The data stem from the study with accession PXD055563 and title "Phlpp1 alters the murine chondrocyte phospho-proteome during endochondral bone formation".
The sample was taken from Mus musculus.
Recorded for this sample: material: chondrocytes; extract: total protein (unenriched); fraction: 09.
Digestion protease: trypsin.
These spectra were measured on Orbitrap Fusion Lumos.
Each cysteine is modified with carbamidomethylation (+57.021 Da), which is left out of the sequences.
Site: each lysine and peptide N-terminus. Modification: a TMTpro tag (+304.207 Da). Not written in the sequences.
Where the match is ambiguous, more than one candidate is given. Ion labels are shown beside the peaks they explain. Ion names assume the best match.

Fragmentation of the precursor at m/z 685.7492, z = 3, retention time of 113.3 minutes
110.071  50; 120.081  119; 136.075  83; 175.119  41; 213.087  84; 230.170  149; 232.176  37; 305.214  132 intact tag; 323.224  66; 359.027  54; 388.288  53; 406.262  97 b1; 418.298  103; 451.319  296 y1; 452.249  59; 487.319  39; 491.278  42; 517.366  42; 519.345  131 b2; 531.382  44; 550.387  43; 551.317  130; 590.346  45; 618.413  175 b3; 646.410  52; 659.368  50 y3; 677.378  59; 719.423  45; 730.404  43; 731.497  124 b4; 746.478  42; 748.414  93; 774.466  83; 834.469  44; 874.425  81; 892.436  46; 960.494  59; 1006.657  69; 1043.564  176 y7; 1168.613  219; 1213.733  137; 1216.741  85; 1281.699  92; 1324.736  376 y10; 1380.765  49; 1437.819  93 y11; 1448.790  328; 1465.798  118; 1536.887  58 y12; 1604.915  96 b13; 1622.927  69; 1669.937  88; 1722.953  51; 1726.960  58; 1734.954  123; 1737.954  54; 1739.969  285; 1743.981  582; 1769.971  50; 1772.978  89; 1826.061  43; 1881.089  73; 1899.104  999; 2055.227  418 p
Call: TLVLPALPLSSADK with a sodium ion in place of a proton (+21.982 Da) (unlocalised)
Confidence: 90%
Taxon: Mus musculus